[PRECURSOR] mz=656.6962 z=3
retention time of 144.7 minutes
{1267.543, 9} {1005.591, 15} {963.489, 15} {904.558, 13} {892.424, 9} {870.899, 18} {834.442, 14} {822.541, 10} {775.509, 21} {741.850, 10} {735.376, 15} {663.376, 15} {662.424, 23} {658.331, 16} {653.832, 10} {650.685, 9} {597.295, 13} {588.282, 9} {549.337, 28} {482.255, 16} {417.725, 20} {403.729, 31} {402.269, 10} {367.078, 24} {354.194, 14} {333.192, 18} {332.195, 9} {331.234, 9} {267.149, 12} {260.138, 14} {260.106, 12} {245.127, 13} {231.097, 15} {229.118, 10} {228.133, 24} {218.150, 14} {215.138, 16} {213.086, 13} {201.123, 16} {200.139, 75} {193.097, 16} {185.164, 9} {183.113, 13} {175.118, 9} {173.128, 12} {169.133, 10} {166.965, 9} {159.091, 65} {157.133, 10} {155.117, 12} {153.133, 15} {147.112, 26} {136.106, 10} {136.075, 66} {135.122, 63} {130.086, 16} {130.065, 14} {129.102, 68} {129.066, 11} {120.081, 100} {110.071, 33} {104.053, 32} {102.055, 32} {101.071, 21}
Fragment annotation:
* 147.112 = y1
* 218.150 = y2
* 331.234 = y3
* 402.269 = y4
* 549.337 = y5
* 662.424 = y6
* 775.509 = y7
* 904.558 = y8
* 1005.591 = y9
* 200.139 = b2
* 735.376 = b6
* 834.442 = b7
* 417.725 = b7^2
* 963.489 = b8
* 482.255 = b8^2
* 597.295 = b10^2
* 653.832 = b11^2
* 129.102 = y1-H2O
* 130.086 = y1-NH3
* 201.123 = y2-NH3
* 183.113 = b2-NH3
* 588.282 = b10-H2O^2
* 650.685 = precursor-H2O^3
* 213.086 = int ET-H2O
* 229.118 = int VE
* 231.097 = int ET
* 332.195 = int IFA
* 102.055 = imm. E
* 120.081 = imm. F
* 136.075 = imm. Y
Matches: {"KARESYVETELIFALAK": "high, 85%", "KGRESYIETELIFALAK": "very low, 10%"}
The evidence is split between these peptides.
Mods: none | Monoisotopic mass: 1967.0728 Da | Error: -3.0 ppm | Matched intensity: 54% | Cleavages seen: 12 of 16 | Protein: Clathrin heavy chain 1 (CLTC, Q00610) | Location: 1163-1179 | Protein's organism: Homo sapiens

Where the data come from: Organism(s): Homo sapiens. Proteolysis: trypsin. MS2 fragmentation method: HCD.